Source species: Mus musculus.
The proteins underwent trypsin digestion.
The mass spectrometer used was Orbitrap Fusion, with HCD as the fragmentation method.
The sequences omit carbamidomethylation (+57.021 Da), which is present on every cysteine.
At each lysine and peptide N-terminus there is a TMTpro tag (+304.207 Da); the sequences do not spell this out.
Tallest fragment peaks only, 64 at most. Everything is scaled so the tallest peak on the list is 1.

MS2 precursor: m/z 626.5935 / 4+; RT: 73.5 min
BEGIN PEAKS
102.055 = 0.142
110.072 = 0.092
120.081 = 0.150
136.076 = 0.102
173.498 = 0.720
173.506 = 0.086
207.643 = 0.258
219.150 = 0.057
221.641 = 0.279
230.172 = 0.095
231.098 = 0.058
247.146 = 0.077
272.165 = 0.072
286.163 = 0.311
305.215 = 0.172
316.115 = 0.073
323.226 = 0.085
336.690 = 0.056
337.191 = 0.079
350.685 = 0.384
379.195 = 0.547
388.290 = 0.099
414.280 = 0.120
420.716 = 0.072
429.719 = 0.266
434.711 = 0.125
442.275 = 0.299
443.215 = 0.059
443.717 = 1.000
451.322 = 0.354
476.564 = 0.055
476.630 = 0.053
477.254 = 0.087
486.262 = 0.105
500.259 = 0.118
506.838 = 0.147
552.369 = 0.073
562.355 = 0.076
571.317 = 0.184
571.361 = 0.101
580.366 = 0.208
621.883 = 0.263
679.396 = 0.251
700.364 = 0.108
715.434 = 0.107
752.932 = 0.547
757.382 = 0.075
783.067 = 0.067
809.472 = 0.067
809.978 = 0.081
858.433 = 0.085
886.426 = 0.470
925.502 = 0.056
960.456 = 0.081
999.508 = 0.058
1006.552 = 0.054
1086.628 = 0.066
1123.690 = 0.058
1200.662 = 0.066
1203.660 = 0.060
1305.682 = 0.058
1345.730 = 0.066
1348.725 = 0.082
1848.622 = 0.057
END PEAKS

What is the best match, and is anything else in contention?
HQ[Deamidated]EGEIFDTEKEK (very strong, 99%)

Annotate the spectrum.
y1 +K 451.32 | y2 +E 580.37 | y3++ +K 506.84 | y4++ +E 571.36 | y5++ +T 621.88 | y6++ +D 679.40 | y7++ +F 752.93 | y8++ +I 809.47 | b1 +H 442.28 | b1++ 221.64 | b2 +Q[Deamidated] 571.32 | b2++ 286.16 | b3 +E 700.36 | b3++ 350.69 | b4 +G 757.38 | b4++ 379.20 | b5 +E 886.43 | b5++ 443.72 | b6 +I 999.51 | b6++ 500.26 | y2-H2O 562.36 | b5-H2O++ 434.71 | a1 414.28 | a5 858.43 | int. TE 231.10 | int. Q[Deamidated]EG 316.12 | Imm-E 102.06 | Imm-H 110.07 | Imm-F 120.08 | tag ion 305.22 | y8++ M+1 809.98

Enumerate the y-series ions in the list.
y1, y2, y3, y4, y5, y6, y7 and y8.

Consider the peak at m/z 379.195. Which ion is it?
m/z 379.195, ion b4++, the first 4 residues (HQEG), charge 2+.

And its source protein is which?
Large ribosomal subunit protein eL6 (Rpl6, P47911), residues 235 to 247.